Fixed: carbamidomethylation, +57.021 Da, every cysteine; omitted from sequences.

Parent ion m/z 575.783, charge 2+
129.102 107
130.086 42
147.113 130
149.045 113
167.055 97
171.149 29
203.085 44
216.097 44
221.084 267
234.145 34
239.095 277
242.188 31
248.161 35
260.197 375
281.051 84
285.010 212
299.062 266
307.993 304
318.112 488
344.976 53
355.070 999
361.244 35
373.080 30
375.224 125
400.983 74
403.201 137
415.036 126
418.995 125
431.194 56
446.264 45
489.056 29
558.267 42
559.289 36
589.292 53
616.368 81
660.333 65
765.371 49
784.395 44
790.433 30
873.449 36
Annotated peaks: 147.11 is y(1); 234.15 is y(2); 616.37 is y(6); 790.43 is y(8); 129.10 is y(1)-H2O; 130.09 is y(1)-NH3
Hits:
- EGSSSSPATISK [strong, 90%]
Mods: none
Monoisotopic mass: 1149.5513 Da
Intensity explained: 8%
Taxon: Dicentrarchus labrax

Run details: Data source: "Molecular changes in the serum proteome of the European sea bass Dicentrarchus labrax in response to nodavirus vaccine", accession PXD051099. Species of origin: Dicentrarchus labrax. The sample: material: blood serum. Proteins were cut into peptides with trypsin. Spectra were acquired on Orbitrap Exploris 480.